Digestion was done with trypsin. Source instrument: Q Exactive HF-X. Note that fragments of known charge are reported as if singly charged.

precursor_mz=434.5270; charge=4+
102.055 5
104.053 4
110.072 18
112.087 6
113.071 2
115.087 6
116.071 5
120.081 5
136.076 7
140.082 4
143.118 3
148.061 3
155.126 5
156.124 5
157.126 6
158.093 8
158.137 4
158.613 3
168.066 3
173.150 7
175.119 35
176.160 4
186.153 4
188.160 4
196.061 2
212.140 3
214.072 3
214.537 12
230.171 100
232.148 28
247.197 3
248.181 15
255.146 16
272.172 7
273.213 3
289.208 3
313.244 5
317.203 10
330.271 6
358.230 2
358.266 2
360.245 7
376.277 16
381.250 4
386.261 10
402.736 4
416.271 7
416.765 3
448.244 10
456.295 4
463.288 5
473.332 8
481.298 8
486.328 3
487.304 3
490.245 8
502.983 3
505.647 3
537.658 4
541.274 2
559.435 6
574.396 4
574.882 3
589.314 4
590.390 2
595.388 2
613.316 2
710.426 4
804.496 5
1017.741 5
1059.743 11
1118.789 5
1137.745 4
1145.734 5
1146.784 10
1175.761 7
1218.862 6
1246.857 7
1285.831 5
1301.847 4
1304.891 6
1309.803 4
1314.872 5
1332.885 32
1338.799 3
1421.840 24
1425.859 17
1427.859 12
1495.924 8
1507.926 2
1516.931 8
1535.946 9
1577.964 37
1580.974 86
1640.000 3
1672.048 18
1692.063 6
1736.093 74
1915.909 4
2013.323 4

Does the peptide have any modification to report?
Yes. Modification entry: a TMT 6/10/11-plex tag on the N-terminus, a TMT 6/10/11-plex tag on K1 and a TMT 6/10/11-plex tag on K2.

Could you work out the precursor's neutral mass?
(m/z − 1.00728) × 4 = 1734.079 Da.

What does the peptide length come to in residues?
9 residues long.

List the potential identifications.
1. [TMT6plex]-K[TMT6plex]K[TMT6plex]TTVSMPR, secure

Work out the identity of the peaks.
y1 (175.12) | y2 (272.17) | y4 (490.25) | y5 (589.31) | b4 (1146.78) | b6 (1332.89) | y1-NH3 (158.09) | y2-NH3 (255.15) | b6-H2O (1314.87) | a1 (559.44) | a3 (1017.74) | a4 (1118.79) | a6 (1304.89) | M immonium (104.05) | R-NH3 immonium (112.09) | whole tag (230.17)

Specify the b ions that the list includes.
b4 and b6.

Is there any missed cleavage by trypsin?
The missed-cleavage count is 2, with no cut after K1 and K2.

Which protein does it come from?
Histone-lysine N-methyltransferase NSD2 (NSD2, O96028), residues 442 to 450.

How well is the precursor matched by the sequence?
m/z (calc) = 434.5271; error = -0.3 ppm.